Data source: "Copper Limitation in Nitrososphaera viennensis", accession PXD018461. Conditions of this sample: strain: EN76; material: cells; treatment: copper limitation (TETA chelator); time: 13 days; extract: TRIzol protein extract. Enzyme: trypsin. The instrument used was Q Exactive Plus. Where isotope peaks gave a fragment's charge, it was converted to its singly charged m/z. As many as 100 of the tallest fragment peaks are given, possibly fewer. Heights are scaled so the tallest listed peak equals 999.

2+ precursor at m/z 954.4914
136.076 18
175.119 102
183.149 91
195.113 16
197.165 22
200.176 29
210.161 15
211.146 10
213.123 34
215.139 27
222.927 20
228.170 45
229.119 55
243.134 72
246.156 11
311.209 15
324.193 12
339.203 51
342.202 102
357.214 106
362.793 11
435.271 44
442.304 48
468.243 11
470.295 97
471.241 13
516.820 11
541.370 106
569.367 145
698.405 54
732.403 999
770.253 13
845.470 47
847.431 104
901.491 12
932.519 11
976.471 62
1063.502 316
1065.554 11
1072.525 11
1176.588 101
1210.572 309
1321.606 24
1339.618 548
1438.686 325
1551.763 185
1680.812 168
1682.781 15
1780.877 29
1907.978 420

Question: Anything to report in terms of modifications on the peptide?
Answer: None to report.

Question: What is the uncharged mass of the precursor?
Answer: Computed: 1906.968 Da. Method: (m/z − 1.00728) × 2.

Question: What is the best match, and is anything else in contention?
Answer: KVELVEFSEDPAEFIR
Confidence in the match: high, 98%

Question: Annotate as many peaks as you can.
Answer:
y6	732.403
y11	1339.618
precursor	1907.978
y12	1438.686
y9	1063.502
y10	1210.572
y13	1551.763
y14	1680.812
b5	569.367
b3	357.214
a5	541.370
y7	847.431
y1	175.119
internal VEL	342.202
b10	1176.588
b4	470.295
internal EL	243.134
y8	976.471
internal VE	229.119
b6	698.405
b3-H2O	339.203
a4	442.304
b7	845.470
b2	228.170
y3	435.271
a2	200.176
internal EL-CO	215.139
y11-H2O	1321.606
b2-H2O	210.161
internal ELVE	471.241
internal VEL-H2O	324.193
b8	932.519
b2-NH3	211.146